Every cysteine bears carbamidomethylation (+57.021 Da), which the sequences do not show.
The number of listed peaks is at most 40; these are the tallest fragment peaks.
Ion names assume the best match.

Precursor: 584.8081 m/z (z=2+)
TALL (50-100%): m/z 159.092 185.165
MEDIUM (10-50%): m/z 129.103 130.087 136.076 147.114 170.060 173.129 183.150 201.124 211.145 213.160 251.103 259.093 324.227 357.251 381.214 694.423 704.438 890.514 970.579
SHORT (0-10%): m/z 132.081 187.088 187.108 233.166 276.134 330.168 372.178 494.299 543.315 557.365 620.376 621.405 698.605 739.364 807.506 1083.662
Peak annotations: 147.114 y1 +K, 381.214 y3 +FS, 494.299 y4 +I, 704.438 y6 +PL, 890.514 y7 +W, 129.103 y1-H2O, 130.087 y1-NH3, 251.103 a2, 183.150 int(PL-CO), 211.145 int(PL), 324.227 int(PLI), 136.076 immonium Y, 159.092 immonium W
Suggested sequence: DYWPLIFSK [firm, 99%]
Chemical formula: C59H81N11O14 | Monoisotopic mass: 1167.5964 Da | Precursor error: +4.4 ppm | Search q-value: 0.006 | Neutral mass: 1167.602 Da | Order not fixed by the main ion series: D1-Y2, P4-L5, F7-S8
Likely also present: IVSIEEIYLHSLPIK (3+, m/z 585.34): 213.160 b2, 357.251 y3, 557.365 y5, 694.423 y6, 807.506 y7, 970.579 y8, 1083.662 y9

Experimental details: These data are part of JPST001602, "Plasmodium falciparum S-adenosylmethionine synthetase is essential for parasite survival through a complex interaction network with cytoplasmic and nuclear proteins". The sample: organism: Plasmodium falciparum; strain: NF54; extract: streptavidin pull-down of biotinylated proteins; method: nanoLC-MS/MS Orbitrap Exploris 480 DDA positive mode. Proteolysis was carried out with trypsin. MS2 fragmentation method: HCD.